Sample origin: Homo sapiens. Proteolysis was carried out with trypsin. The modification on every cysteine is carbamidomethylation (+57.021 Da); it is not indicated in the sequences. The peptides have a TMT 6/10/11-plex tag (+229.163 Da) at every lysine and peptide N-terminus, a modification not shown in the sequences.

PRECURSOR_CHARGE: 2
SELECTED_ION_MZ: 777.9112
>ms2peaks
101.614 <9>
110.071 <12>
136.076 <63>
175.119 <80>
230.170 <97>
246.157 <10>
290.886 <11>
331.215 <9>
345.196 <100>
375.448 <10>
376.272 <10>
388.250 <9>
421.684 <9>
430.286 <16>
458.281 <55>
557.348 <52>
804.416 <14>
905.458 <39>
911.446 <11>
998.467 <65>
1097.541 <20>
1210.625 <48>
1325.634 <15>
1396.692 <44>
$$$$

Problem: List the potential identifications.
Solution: DLVSCTYQLAR
How sure: very high, 99%

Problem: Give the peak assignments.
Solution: 136.076 is imm Y; 175.119 is y1+; 230.170 is cleaved tag; 246.157 is y2+; 345.196 is b1+; 430.286 is a2+; 458.281 is b2+; 557.348 is b3+; 804.416 is b5+; 905.458 is b6+; 911.446 is y7+; 998.467 is y8+; 1097.541 is y9+; 1210.625 is y10+

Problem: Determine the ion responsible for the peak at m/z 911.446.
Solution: The ion y7+ accounts for m/z 911.446: the last 7 residues (CTYQLAR), charge 1+.

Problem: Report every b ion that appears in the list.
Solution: b1, b2, b3, b5 and b6.